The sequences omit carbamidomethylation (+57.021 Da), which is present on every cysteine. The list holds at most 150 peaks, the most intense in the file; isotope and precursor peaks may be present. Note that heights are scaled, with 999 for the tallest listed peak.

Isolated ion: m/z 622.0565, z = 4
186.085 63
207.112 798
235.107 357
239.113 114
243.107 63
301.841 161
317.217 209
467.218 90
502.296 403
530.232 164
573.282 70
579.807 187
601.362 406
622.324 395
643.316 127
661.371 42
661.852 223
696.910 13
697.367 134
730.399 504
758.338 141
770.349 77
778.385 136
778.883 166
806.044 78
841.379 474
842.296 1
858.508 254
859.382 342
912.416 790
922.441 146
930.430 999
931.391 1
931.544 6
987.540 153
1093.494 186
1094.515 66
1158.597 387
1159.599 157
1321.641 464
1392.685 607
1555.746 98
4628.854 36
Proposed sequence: AGYTHIDTAYAYGNEKEVGQGIK
Confidence in the match: secure, 99%
Runners-up: none
Formula: C110H165N29O37 | Monoisotopic mass: 2484.1921 Da | Intensity explained: 85% | Cleavages seen: 14 of 22 | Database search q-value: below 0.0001 | Organism: Sordaria macrospora | Neutral mass: 2484.197 Da | Order taken from the database: A1-H5, G13-N14, G19-Q20, G21-K23
Matched peaks: 186.09 is internal GQ; 207.11 is internal AY-CO; 235.11 is internal AY; 239.11 is internal TH; 243.11 is internal GQG; 317.22 is y3; 502.30 is y5; 530.23 is b5; 579.81 is y11++; 601.36 is y6; 643.32 is b6; 730.40 is y7; 758.34 is b7; 778.39 is y14++; 778.88 is y14++ isotope; 841.38 is b8-H2O; 858.51 is y8; 859.38 is b8; 912.42 is b9-H2O; 930.43 is b9; 987.54 is y9; 1093.49 is b10; 1158.60 is y11; 1159.60 is y11 isotope; 1321.64 is y12; 1392.69 is y13; 1555.75 is y14

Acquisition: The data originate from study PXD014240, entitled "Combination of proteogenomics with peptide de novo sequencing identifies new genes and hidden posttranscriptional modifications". Material from Sordaria macrospora was analysed. Sample conditions: strain: R19027 (wild type); genotype: wild type; genome: PRJNA391581; material: mycelium; time: 7 days; medium: BMM liquid medium; method: trypsin digestion, pH 8. Protease used: trypsin.